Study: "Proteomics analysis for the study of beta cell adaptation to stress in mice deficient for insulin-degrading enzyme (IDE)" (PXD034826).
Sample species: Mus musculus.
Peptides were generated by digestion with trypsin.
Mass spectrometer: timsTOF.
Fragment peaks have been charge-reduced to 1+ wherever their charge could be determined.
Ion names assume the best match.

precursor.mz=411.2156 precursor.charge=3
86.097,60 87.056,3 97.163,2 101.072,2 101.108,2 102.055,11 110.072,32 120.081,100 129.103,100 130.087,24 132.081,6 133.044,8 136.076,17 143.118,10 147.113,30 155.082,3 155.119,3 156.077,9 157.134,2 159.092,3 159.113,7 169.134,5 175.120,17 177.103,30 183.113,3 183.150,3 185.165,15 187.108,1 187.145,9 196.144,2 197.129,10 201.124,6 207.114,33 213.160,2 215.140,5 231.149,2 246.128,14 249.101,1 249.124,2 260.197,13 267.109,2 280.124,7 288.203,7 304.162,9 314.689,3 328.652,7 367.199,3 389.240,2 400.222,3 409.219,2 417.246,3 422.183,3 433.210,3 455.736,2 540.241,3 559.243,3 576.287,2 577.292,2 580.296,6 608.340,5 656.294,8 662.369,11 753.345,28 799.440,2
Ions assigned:
147.113 y_1 +K
260.197 y_2 +L
389.240 y_3 +E
662.369 y_6 +SSV
799.440 y_7 +H
400.222 y_7^2+
304.162 b_2 +[Carbamidomethyl]-VF
433.210 b_3 +E
130.087 y_1-NH3
455.736 y_8-H2O^2+
129.103 a_1
159.113 int(SV-CO)
187.108 int(SV)
267.109 int(EH)
86.097 imm L/I
101.108 imm K
102.055 imm E
110.072 imm H
120.081 imm F
Match: [Carbamidomethyl]-VFEHSSVELK
Confidence: 0.70
Also possible: -
Precursor neutral mass: 1230.625 Da